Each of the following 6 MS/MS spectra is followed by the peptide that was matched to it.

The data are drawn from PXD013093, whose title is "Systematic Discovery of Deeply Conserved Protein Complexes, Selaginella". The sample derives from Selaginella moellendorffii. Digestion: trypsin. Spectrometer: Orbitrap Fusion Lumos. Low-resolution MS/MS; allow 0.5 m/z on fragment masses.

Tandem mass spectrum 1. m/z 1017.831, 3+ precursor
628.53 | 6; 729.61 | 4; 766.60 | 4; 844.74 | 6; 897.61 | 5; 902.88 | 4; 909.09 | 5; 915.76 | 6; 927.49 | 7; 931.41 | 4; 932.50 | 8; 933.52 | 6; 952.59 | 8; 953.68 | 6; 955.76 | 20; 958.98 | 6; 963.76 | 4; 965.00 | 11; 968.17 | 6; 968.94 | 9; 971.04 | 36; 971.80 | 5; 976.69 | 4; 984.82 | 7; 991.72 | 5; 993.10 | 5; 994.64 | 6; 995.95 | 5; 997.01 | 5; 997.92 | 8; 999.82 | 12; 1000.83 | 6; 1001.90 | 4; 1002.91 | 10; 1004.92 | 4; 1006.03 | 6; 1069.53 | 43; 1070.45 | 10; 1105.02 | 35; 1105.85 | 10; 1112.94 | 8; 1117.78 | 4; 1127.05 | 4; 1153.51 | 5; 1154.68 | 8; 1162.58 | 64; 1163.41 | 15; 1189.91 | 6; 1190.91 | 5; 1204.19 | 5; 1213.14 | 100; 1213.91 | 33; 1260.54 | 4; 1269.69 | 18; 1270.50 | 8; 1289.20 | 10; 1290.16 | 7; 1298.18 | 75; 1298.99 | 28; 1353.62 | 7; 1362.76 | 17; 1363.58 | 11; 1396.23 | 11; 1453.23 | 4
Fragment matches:
y8: 766.60
y9 +W: 952.59
y17(2+): 932.50
y18(2+) +A: 968.17
y21(2+) +ASD: 1105.02
b28(2+): 1453.23
y9 M+1: 953.68
Sequence: AAWEGLTDASDADLIAEQEIWAATHPAAK
How sure: probable
Alternatives: n/a
PTMs: none
Bonds covered: 6 of 28
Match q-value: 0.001
Order not shown by the fragments: A1-D8, A9-D11, D13-I20, A22-A28

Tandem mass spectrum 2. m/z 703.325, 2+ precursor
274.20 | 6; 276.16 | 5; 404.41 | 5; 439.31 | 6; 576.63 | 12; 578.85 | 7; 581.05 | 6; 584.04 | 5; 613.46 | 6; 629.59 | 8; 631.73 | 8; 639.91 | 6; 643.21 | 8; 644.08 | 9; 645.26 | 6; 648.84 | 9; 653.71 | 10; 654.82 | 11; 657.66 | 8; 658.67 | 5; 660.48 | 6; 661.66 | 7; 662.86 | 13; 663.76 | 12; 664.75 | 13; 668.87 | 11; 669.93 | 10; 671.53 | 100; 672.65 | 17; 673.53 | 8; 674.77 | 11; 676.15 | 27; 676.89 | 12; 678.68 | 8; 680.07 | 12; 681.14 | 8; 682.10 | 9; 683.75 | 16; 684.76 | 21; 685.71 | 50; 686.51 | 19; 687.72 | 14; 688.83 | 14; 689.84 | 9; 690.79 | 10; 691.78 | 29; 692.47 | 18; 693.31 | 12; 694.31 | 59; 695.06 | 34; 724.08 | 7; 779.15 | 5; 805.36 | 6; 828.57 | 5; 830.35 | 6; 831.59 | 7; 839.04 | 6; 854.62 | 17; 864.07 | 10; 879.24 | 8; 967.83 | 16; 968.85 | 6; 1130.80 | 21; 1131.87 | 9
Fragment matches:
y5: 576.63
y6 +D: 691.78
y7 +Y: 854.62
y8 +L: 967.83
y9 +Y: 1130.80
b3 +M(+15.99)QY: 439.31
precursor-H2O(2+): 694.31
y8 M+1: 968.85
y9 M+1: 1131.87
Sequence: M(+15.99)QYLYDESGKR
How sure: secure
Alternatives: n/a
PTMs: oxidation on M1
Bonds covered: 5 of 10
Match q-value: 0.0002
Order not shown by the fragments: M1-Q2, E7-R11

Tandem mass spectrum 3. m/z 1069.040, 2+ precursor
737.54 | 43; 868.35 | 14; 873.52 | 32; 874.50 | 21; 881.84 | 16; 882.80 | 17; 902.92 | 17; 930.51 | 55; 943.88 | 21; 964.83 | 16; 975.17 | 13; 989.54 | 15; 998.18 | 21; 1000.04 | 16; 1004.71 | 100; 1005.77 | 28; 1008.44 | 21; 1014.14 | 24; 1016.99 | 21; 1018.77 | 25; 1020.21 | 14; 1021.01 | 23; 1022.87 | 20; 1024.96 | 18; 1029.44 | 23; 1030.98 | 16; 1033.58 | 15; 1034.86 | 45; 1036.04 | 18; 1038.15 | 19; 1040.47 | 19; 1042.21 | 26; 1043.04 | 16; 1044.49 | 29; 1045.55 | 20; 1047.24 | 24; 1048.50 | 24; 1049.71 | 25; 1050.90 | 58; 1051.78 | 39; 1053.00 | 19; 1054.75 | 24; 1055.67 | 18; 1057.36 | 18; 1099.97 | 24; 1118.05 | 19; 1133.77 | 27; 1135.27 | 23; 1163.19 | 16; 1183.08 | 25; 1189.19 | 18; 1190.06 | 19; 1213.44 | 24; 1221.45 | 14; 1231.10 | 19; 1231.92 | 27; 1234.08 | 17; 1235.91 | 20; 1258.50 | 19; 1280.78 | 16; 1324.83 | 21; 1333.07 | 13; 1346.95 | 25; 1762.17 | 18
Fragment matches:
y6: 737.54
y9 +PGL: 1004.71
y11 +NL: 1231.92
y12 +D: 1346.95
b11: 1133.77
y9 M+1: 1005.77
Sequence: AGTAEVYVDNLPGLPDNVHR
How sure: probable
Alternatives: n/a
PTMs: none
Bonds covered: 4 of 19
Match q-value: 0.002
Order not shown by the fragments: A1-V8, N10-L11, P12-L14, P15-R20

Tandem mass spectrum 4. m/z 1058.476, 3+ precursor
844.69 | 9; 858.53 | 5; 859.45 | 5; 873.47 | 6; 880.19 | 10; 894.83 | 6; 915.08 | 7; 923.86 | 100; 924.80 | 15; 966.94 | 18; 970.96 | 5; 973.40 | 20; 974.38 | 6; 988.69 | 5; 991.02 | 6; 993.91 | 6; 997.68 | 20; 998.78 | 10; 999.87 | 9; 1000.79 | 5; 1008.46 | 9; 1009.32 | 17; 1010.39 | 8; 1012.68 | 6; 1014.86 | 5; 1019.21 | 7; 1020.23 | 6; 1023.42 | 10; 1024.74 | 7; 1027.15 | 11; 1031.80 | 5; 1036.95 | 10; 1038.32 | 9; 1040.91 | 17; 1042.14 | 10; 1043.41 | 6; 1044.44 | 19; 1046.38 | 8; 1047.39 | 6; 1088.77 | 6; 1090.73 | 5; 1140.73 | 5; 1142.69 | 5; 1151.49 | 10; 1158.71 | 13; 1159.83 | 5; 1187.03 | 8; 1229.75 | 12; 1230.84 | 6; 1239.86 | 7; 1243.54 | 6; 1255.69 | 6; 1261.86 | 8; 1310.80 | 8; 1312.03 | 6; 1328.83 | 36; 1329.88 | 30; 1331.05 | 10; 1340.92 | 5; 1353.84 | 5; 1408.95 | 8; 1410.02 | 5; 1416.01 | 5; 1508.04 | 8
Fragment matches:
y9: 997.68
y15(2+): 844.69
y16(2+) +A: 880.19
y17(2+) +S: 923.86
y18(2+) +V: 973.40
y19(2+) +A: 1008.46
y20(2+) +A: 1044.44
y22(2+) +DV: 1151.49
y27(2+): 1408.95
b8: 873.47
b9 +D: 988.69
b11 +VA: 1158.71
b12 +A: 1229.75
b13 +V: 1328.83
b14 +S: 1416.01
b11-H2O: 1140.73
b13-H2O: 1310.80
y9 M+1: 998.78
b11 M+1: 1159.83
b12 M+1: 1230.84
b13 M+1: 1329.88
Sequence: EVEDSELADVAAVSAGNNYEIGDM(+15.99)IAEAM(+15.99)K
How sure: probable
Alternatives: n/a
PTMs: oxidation on M24 and oxidation on M29
Bonds covered: 10 of 29
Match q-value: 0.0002
Order not shown by the fragments: E1-E3, D4-A8, G16-I21, G22-K30

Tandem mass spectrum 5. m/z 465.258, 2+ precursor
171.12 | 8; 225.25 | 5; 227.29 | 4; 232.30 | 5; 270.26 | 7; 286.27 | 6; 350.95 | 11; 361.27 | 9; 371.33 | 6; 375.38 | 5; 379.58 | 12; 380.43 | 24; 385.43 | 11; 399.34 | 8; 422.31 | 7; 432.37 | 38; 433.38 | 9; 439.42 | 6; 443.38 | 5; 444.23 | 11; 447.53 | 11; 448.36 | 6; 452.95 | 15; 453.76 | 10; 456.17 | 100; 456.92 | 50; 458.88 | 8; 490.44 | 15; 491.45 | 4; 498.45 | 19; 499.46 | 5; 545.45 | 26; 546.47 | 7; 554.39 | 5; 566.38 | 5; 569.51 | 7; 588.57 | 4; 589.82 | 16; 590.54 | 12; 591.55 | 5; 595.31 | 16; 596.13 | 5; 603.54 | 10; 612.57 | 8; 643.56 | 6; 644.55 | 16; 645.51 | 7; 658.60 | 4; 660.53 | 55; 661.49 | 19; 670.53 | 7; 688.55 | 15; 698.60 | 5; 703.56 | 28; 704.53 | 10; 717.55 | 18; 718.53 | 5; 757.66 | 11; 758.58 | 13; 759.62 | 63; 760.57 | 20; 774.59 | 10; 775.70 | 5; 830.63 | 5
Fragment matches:
y2 +GR: 232.30
y3 +E: 361.27
y4 +A: 432.37
y5 +I: 545.45
y6 +D: 660.53
y7 +V: 759.62
y7(2+): 380.43
y8 +A: 830.63
b2 +VA: 171.12
b3 +V: 270.26
b4 +D: 385.43
b5 +I: 498.45
b6 +A: 569.51
b7 +E: 698.60
a7: 670.53
precursor-H2O(2+): 456.17
y4 M+1: 433.38
b5 M+1: 499.46
y5 M+1: 546.47
y6 M+1: 661.49
y7 M+1: 760.57
Sequence: VAVDIAEGR
How sure: secure
Alternatives: n/a
PTMs: none
Bonds covered: 7 of 8
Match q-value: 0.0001
Order not shown by the fragments: G8-R9

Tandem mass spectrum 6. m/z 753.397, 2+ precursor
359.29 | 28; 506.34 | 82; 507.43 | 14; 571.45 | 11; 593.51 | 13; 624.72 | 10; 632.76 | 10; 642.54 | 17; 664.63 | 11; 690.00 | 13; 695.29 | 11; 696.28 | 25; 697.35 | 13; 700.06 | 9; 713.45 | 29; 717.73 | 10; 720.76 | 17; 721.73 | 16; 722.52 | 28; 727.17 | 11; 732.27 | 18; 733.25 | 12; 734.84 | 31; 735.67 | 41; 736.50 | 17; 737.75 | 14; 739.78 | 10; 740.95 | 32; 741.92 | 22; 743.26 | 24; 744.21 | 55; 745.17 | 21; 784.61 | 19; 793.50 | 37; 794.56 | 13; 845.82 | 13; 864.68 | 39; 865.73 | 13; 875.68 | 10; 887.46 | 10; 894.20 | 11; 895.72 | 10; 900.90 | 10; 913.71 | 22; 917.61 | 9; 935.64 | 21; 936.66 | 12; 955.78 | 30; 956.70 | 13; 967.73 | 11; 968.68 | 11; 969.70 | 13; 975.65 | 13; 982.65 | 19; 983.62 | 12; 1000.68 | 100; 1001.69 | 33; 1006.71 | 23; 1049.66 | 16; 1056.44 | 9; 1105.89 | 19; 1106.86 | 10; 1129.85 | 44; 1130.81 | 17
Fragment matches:
y3 +PDK: 359.29
y4 +F: 506.34
y5 +S: 593.51
y6 +E: 722.52
y7 +A: 793.50
y8 +A: 864.68
y9 +A: 935.64
y10 +A: 1006.71
y11 +V: 1105.89
b6: 571.45
b7 +A: 642.54
b8 +A: 713.45
b9 +A: 784.61
b10 +E: 913.71
b11 +S: 1000.68
y9-H2O: 917.61
b10-H2O: 895.72
b11-H2O: 982.65
precursor-H2O(2+): 744.21
y4 M+1: 507.43
y7 M+1: 794.56
y8 M+1: 865.73
y9 M+1: 936.66
b11-H2O M+1: 983.62
b11 M+1: 1001.69
y11 M+1: 1106.86
Sequence: SSLIVAAAAESFPDK
How sure: secure
Alternatives: n/a
PTMs: none
Bonds covered: 9 of 14
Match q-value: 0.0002
Order not shown by the fragments: S1-I4, P13-K15